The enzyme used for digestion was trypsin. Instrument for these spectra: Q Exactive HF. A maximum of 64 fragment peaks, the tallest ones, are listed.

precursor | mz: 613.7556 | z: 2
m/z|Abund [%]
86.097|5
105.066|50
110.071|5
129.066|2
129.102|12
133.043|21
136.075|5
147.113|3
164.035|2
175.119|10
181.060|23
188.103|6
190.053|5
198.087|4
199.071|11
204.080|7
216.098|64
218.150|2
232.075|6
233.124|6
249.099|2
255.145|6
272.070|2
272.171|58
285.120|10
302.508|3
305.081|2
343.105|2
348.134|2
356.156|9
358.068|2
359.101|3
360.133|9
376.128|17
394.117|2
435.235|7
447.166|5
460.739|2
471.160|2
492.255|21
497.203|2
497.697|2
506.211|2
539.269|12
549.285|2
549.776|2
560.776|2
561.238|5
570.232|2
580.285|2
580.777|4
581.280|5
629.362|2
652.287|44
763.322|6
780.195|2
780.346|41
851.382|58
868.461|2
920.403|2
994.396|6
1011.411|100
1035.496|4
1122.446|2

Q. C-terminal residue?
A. Arginine [R].

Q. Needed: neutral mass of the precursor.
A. It comes to 1225.497 Da, via (m/z − 1.00728) × 2.

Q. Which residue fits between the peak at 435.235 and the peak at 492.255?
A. Observed difference: 57.020. Matching residue: glycine (G). Residue mass: 57.021.

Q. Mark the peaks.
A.
133.043  imm C(cam)
136.075  imm Y
175.119  y1
188.103  a2
198.087  b2-H2O
199.071  b2-NH3
204.080  int C[+57.0215]A-CO
216.098  b2
232.075  int C[+57.0215]A
255.145  y2-NH3
272.171  y2
348.134  a3
359.101  b3-NH3
360.133  int QC[+57.0215]A
376.128  b3
435.235  y3
447.166  b4
492.255  y4
497.697  y8-NH3²⁺
506.211  y8²⁺
652.287  y5
763.322  y6-NH3
780.346  y6
851.382  y7
1011.411  y8
1122.446  y9-NH3

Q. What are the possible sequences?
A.
#1 SQC[+57.0215]AQC[+57.0215]GYPR (0.99)

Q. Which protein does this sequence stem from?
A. Ribosomal protein L37 (100119072, A0A7M7G6C2), residues 32 to 41.

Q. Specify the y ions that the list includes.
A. y1, y2, y3, y4, y5, y6, y7 and y8.